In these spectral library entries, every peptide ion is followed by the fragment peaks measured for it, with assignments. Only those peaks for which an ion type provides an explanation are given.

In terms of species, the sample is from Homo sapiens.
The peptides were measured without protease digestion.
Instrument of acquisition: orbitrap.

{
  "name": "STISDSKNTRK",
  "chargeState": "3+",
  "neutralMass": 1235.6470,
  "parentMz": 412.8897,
  "mz_array": [86.095, 129.102, 161.092, 189.087, 424.731, 459.240, 515.785, 518.306, 733.436, 848.462, 935.493, 1048.576],
  "intensity_array": [23.78, 26.15, 19.63, 15.39, 10.84, 5.56, 6.19, 17.19, 42.36, 8.44, 100.00, 62.94],
  "ann": ["immonium L/I", "y1-H2O", "a2", "b2", "y7++", "y8-H2O++", "y9-H2O++", "y4", "y6", "y7", "y8", "y9"]
}
How sure: near certain, 99%

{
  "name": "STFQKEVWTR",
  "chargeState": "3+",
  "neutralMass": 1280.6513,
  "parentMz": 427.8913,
  "mz_array": [120.081, 161.092, 175.120, 189.087, 276.134, 276.166, 409.728, 462.246, 561.316, 690.357, 721.354, 818.453, 928.502, 929.484, 946.507, 1093.577],
  "intensity_array": [100.00, 45.14, 33.91, 28.91, 23.57, 26.61, 17.44, 82.37, 48.90, 70.95, 13.37, 85.74, 67.09, 27.29, 10.08, 56.74],
  "ann": ["immonium F", "a2", "y1", "b2", "internal-FQ", "y2", "y6++", "y3", "y4", "y5", "b6", "y6", "y7-H2O", "y7-NH3", "y7", "y8"]
}
How sure: near certain, 99%